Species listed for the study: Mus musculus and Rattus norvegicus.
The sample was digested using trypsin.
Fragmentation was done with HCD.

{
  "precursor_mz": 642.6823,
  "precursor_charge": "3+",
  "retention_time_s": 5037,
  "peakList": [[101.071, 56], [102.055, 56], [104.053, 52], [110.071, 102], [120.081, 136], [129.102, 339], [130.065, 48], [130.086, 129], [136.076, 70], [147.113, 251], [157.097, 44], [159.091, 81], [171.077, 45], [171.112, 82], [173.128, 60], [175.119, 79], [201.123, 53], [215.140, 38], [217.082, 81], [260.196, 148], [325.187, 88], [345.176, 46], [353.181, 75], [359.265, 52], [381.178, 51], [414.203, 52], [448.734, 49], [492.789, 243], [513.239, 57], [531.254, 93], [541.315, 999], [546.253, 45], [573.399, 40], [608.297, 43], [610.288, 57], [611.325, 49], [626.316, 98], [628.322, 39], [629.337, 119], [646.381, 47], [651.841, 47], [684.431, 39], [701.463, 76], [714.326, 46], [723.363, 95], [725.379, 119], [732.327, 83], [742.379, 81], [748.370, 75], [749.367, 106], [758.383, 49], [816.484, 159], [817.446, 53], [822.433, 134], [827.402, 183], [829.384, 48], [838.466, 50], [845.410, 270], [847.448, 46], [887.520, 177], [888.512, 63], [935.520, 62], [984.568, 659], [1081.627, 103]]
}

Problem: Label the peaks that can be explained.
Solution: 147.113 [y1]; 260.196 [y2]; 359.265 [y3]; 573.399 [y5]; 701.463 [y6]; 816.484 [y7]; 887.520 [y8]; 984.568 [y9]; 492.789 [y9^2]; 1081.627 [y10]; 541.315 [y10^2]; 217.082 [b2]; 345.176 [b3]; 531.254 [b4]; 758.383 [b7]; 845.410 [b8]; 129.102 [y1-H2O]; 130.086 [y1-NH3]; 684.431 [y6-NH3]; 513.239 [b4-H2O]; 827.402 [b8-H2O]; 414.203 [b8-H2O^2]; 171.112 [internal IG]; 215.140 [internal TL]; 353.181 [internal SPPA]; 381.178 [internal PPAD]; 610.288 [internal PPADQT]; 626.316 [internal PADQTL]; 101.071 [imm. Q]; 159.091 [imm. W]; 888.512 [y8 isotope]

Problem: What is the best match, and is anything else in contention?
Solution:
- TDKWIGGSPPADQTLVIK | 99%

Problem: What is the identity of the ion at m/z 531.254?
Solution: m/z 531.254 is assigned as b4, that is, the first 4 residues (TDKW), charge 1+.

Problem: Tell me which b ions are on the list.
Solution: b2, b3, b4, b7 and b8.

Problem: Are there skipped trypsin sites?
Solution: 1 skipped, after K3.

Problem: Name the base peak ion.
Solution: The signal at m/z 541.315 is annotated y10^2: the last 10 residues (PPADQTLVIK), charge 2+.